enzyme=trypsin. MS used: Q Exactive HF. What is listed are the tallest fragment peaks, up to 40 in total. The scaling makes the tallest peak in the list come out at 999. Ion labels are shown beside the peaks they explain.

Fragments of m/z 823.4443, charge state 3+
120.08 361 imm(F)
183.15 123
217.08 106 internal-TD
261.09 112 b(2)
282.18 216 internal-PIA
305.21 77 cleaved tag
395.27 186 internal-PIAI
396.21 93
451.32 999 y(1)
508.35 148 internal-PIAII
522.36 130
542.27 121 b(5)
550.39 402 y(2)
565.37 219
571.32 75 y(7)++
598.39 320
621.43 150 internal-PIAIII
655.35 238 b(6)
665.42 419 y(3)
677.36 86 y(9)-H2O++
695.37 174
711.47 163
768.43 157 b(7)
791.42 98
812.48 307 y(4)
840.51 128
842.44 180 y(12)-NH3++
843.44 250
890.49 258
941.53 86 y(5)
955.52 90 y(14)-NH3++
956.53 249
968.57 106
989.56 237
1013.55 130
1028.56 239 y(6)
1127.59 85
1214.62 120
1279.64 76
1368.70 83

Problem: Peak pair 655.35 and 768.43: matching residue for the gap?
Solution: For a gap of 113.08, the match is leucine or isoleucine (L/I), with residue mass 113.08.

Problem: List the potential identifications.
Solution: {"MEPIAIIITDTEISEFDVK[TMTpro]": "99%"}

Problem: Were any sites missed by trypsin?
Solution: No, none.

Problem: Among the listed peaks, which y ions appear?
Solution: y1, y2, y3, y4, y5, y6 and y7.

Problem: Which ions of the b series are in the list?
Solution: b2, b5, b6 and b7.

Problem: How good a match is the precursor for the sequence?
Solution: Taking 823.4437 as the calculated m/z, the error equals +0.7 ppm.